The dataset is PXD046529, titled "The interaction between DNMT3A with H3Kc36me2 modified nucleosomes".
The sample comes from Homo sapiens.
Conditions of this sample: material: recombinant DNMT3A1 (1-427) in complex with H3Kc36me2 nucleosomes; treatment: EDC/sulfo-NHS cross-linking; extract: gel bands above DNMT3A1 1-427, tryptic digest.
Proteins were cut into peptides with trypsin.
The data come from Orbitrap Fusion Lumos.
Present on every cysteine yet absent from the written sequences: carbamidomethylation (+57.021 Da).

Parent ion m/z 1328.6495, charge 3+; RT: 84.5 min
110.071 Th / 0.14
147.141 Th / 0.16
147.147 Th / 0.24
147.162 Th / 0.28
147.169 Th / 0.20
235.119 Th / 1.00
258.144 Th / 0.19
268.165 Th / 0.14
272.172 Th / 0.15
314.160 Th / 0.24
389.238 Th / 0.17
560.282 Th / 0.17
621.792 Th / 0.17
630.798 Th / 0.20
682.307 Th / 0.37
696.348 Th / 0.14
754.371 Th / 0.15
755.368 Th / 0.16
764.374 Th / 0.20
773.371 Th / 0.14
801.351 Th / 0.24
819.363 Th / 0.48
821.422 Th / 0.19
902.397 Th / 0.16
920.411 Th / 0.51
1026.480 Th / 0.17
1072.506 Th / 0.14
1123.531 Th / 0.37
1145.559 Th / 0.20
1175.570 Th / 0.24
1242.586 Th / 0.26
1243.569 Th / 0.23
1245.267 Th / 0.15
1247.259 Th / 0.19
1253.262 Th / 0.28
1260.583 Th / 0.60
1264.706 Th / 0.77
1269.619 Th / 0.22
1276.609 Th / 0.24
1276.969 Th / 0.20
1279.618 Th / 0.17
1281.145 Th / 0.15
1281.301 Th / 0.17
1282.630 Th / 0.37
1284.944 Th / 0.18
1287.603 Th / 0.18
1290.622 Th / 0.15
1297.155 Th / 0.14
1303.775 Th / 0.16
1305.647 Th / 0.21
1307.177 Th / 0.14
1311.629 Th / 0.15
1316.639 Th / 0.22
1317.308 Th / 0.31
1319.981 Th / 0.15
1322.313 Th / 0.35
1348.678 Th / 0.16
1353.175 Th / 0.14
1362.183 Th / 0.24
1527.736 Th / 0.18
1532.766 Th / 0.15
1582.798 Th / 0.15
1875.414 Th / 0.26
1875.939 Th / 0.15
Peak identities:
389.238	y3 +LEK
1532.766	y30++
1875.414	y37++
235.119	b2 +HP
560.282	b5 +PVE
819.363	b8 +SGD
920.411	b9 +T
1145.559	b11 +PK
1260.583	b12 +D
630.798	b12++
1527.736	b15 +PAV
764.374	b15++
258.144	y2-H2O
754.371	y7-H2O
314.160	b3-H2O
801.351	b8-H2O
902.397	b9-H2O
1242.586	b12-H2O
1243.569	b12-NH3
621.792	b12-H2O++
268.165	int PAV
110.071	imm. H
Possible peptides:
1. HPPVESGDTPKDPAVISKSPSMAQ(-17.03)DSGASELLPNGDLEK: 30%
2. none of these: 70%
Measured neutral mass: 3982.927 Da